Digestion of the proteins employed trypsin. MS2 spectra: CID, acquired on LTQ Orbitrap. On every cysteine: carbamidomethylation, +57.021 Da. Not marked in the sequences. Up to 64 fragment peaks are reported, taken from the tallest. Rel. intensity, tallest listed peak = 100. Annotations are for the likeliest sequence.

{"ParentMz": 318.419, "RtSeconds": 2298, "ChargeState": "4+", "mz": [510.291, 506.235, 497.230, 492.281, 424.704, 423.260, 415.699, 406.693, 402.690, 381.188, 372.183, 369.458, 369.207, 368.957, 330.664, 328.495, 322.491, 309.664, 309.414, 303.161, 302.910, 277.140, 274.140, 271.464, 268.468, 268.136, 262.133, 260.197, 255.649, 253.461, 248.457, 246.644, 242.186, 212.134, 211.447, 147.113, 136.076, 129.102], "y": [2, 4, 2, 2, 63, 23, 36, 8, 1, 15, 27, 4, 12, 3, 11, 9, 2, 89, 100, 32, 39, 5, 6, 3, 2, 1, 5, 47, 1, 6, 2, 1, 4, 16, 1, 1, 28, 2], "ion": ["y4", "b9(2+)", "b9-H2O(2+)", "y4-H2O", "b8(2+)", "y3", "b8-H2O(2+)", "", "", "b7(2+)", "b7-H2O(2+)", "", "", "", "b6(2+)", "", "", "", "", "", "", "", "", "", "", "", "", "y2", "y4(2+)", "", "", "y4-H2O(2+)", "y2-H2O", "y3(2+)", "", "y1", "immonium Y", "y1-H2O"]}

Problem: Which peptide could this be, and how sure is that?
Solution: THHNAVTSYLK
ID confidence: 99%